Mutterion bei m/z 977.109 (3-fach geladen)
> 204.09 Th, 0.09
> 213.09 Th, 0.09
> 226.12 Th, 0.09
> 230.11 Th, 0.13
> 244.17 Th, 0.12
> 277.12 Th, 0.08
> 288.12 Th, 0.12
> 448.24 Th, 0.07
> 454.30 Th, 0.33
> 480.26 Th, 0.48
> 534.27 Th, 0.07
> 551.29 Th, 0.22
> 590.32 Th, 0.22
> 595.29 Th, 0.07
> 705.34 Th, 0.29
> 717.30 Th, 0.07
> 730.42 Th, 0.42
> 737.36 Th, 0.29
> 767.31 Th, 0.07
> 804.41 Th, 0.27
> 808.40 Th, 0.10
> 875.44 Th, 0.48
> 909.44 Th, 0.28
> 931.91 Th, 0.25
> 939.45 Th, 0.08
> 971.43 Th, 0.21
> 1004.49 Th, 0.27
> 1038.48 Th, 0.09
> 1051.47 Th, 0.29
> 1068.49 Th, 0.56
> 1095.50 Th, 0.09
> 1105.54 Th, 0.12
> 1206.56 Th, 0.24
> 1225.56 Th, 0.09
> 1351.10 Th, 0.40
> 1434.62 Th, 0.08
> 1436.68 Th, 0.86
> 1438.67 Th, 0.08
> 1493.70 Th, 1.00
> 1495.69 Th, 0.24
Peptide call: QTPERPTEEPGPQEEEGETAGEAPQVH
Match confidence: 90%
Intensity explained: 34%
Bond coverage: 10 of 26
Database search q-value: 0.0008
Protein: Spectrin beta chain, erythrocytic (Sptb, P15508)
Residues: 2071-2097
Order not shown by the fragments: Q1-T2, P3-E8, P10-E16, G21-E22, P24-H27
Peak assignments: 213.09 b2-17, 230.11 b2, 288.12 int. GET, 480.26 y4, 534.27 y5-17, 551.29 y5, 595.29 b5-17, 737.36 y7, 808.40 y8, 909.44 y9, 939.45 b8, 971.43 precursor-17(3+), 1038.48 y10, 1051.47 b9-17, 1068.49 b9, 1095.50 y11

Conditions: Sample species: Mus musculus. The sample: material: brain. The peptides result from digestion with trypsin. MS instrument: Q Exactive.